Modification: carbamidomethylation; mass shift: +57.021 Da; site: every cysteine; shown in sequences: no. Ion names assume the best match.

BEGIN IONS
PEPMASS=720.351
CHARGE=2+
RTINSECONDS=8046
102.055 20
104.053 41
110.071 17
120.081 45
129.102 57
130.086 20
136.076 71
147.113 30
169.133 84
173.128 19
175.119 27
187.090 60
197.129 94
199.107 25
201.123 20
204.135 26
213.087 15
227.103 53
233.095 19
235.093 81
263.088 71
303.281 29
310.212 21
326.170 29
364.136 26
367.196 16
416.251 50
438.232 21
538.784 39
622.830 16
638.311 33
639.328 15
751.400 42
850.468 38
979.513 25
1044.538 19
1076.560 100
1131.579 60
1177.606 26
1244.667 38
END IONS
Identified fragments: 147.113 [y1]; 204.135 [y2]; 367.196 [y3]; 438.232 [y4]; 638.311 [y6]; 751.400 [y7]; 850.468 [y8]; 979.513 [y9]; 1076.560 [y10]; 538.784 [y10²⁺]; 1177.606 [y11]; 263.088 [b2]; 364.136 [b3]; 129.102 [y1-H2O]; 130.086 [y1-NH3]; 235.093 [a2]; 199.107 [int. TP]; 227.103 [int. PE]; 233.095 [int. MT]; 326.170 [int. PEV]; 102.055 [imm(E)]; 104.053 [imm(M)]; 136.076 [imm(Y)]
Proposed sequence: MMTPEVLAEAYGK, probability 0.99
Modified residues: none | Elemental formula: C63H102N14O20S2 | Explained intensity: 59% | Backbone bonds with an ion: 10 of 12 | Source protein: 5'-nucleotidase domain-containing protein 1 (NT5DC1, Q5TFE4) | Position in protein: 93-105 | Neutral mass: 1438.687 Da | Residues whose order the peaks leave open: A8-E9

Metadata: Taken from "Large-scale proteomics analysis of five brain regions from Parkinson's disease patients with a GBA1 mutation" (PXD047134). Organism: Homo sapiens. Conditions of this sample: material: brain tissue; clinical group: idiopathic Parkinson's disease. Enzyme: trypsin. For these measurements the instrument was Q Exactive HF and fragmentation was done by HCD.